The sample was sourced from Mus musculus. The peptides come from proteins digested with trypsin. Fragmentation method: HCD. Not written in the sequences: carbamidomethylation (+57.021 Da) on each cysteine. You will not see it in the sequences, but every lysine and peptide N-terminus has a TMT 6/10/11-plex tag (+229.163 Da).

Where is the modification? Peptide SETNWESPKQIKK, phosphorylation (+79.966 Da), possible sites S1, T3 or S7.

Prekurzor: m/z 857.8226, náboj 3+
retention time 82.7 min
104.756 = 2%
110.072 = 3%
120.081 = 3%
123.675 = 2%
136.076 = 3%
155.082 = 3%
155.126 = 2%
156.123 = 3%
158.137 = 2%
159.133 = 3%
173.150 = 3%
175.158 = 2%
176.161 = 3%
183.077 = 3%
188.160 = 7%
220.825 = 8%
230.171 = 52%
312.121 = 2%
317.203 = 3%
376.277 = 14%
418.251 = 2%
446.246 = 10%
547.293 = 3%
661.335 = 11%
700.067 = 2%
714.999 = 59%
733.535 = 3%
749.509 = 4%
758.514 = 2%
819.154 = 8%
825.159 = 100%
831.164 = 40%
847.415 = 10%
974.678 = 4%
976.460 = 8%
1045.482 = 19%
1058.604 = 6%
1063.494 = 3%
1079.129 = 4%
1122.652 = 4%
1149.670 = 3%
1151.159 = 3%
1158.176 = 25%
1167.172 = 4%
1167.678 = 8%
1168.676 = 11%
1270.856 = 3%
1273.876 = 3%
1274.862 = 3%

S7 fits b4 at 661.335, b5 at 847.415 and b6 at 976.460; the alternative, T3, fails to. When tested against b2 at 446.246, b4 at 661.335 and b5 at 847.415, the placement at S7 holds and the placement at S1 does not. With the modification at S7, the peptide reads SETNWES[Phospho]PKQIKK.

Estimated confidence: 99%
Matched peaks: [(230.171, "intact tag"), (317.203, "b1"), (376.277, "y1"), (418.251, "a2"), (446.246, "b2"), (547.293, "b3"), (661.335, "b4"), (714.999, "y6++"), (733.535, "y2"), (749.509, "y7-H3PO4++"), (825.159, "parent-H3PO4+++"), (847.415, "b5"), (974.678, "y4"), (976.460, "b6"), (1045.482, "b7-H3PO4"), (1079.129, "y12-H3PO4++")]